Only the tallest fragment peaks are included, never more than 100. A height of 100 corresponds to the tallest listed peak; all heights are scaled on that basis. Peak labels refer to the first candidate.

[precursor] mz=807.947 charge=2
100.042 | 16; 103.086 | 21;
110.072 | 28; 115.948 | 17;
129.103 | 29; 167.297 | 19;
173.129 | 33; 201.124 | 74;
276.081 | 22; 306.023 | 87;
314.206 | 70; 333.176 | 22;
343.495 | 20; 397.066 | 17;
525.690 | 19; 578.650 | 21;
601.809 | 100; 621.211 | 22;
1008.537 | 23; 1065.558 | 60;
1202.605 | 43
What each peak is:
333.18: y3 +GEK
1008.54: y9
1065.56: y10 +G
1202.61: y11 +H
601.81: y11^2
201.12: b2 +TV
314.21: b3 +I
129.10: y1-H2O
173.13: a2
110.07: imm. H
Best hit: TVIVHGFTLGEKGEK
How sure: 90%
Mods: none
Chemical formula: C73H119N19O22
Share of listed intensity explained: 63%
Bond coverage: 6 of 14
Measured neutral mass: 1613.879 Da
Order not shown by the fragments: T1-V2, F7-K12, G13-K15

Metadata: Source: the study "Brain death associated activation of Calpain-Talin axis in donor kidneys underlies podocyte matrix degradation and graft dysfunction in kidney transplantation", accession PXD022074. Material from Homo sapiens was analysed. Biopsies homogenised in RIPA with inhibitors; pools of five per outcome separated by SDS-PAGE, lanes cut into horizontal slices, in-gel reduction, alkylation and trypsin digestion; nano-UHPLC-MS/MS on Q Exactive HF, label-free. Protease used: trypsin. The data come from Q Exactive HF.